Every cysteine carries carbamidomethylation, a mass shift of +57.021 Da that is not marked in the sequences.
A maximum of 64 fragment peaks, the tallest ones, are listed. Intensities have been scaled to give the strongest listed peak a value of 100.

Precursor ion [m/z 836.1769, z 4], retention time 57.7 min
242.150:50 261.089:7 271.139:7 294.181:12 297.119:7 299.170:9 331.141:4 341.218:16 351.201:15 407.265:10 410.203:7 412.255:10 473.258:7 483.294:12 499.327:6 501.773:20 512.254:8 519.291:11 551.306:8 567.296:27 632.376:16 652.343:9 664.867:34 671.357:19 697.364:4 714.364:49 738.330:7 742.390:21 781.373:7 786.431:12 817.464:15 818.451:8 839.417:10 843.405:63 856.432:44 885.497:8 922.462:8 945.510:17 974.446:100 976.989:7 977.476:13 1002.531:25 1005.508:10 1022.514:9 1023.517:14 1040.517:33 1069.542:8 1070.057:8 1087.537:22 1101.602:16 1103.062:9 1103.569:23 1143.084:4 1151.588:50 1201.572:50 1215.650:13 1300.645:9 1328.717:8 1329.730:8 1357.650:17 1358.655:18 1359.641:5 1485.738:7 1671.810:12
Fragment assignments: y11+ at 1357.65, y20++ at 1103.06, y21++ +P at 1151.59, y24++ +NPS at 1300.65, b2+ +LQ at 242.15, b3+ +V at 341.22, b4+ +A at 412.26, b5+ +A at 483.29, b7+ +GM at 671.36, b8+ +A at 742.39, b9+ +N at 856.43, b11+ +PS at 1040.52, b9-NH3+ at 839.42, b11-H2O+ at 1022.51, int(GVN) at 271.14, int(PPV) at 294.18, int(QVA) at 299.17, int(AAGM) at 331.14, int(PPVG) at 351.20, int(PPVGPA) at 519.29, y20++ 13C at 1103.57, y11+ 13C at 1358.66
Rank 1: LQVAAGMANPSPPVGPALGQQGVNIMEFCK[Acetyl]AF 0.90
Elemental formula: C148H233N39O43S3
Calculated monoisotopic mass: 3340.6407 Da
Precursor error: +11.3 ppm
Matched intensity: 37%
Cleavages seen: 10 of 31
Neutral mass: 3340.678 Da
Specificity: one end was not made by the enzyme

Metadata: Sample details: method: data-dependent acquisition. Digestion enzyme: trypsin. MS2 fragmentation method: HCD.